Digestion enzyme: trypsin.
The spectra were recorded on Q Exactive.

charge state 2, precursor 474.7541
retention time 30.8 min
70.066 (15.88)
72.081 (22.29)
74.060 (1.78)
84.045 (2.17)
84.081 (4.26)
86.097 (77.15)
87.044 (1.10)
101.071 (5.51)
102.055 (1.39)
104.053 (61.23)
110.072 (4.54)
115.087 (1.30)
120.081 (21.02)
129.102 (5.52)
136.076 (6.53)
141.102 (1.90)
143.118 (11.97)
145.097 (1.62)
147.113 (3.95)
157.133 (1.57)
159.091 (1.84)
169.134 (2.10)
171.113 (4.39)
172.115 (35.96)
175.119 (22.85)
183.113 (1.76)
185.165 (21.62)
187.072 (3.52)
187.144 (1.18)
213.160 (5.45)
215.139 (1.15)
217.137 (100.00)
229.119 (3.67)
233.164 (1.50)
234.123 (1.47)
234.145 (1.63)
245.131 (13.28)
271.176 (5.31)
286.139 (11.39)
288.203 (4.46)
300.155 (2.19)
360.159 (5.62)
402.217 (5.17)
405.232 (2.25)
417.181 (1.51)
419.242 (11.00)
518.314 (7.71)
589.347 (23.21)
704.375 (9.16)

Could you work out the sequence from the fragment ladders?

Precursor neutral mass is 947.494 Da (m/z 474.7541, charge state 2+).

Beginning at water plus a proton (19.018), read the y ions from the C-terminus:
y1 175.119: +156.101 = R
y2 288.203: +113.084 = L/I
y3 419.242: +131.039 = M
y4 518.314: +99.072 = V
y5 589.347: +71.033 = A
y6 704.375: +115.028 = D
From the last y ion to the whole peptide (MH+): 244.13 = perhaps F + P, or L/I + M (order unknown)

b series from the N-terminal end, starting value H+ (1.007):
b2 245.131: +244.124 = perhaps F + P, or L/I + M (order unknown)
b3 360.159: +115.028 = D

Sequence with mass gaps: {244.124}DAVMLR. I and L are not distinguished.

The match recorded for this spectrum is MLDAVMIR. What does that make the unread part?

244.124 = ML (calculated 244.125)
Peptide mass: 947.493 Da (calculated).

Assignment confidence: near certain
Annotated peaks: {"72.081": "V immonium", "86.097": "L/I immonium", "104.053": "M immonium", "143.118": "int(AV-CO)", "171.113": "int(AV)", "175.119": "y1", "187.072": "int(DA)", "217.137": "a2", "229.119": "int(LD)", "245.131": "b2", "271.176": "y2-NH3", "286.139": "int(DAV)", "288.203": "y2", "300.155": "int(LDA)", "360.159": "b3", "402.217": "y3-NH3", "417.181": "int(DAVM)", "419.242": "y3", "518.314": "y4", "589.347": "y5", "704.375": "y6"}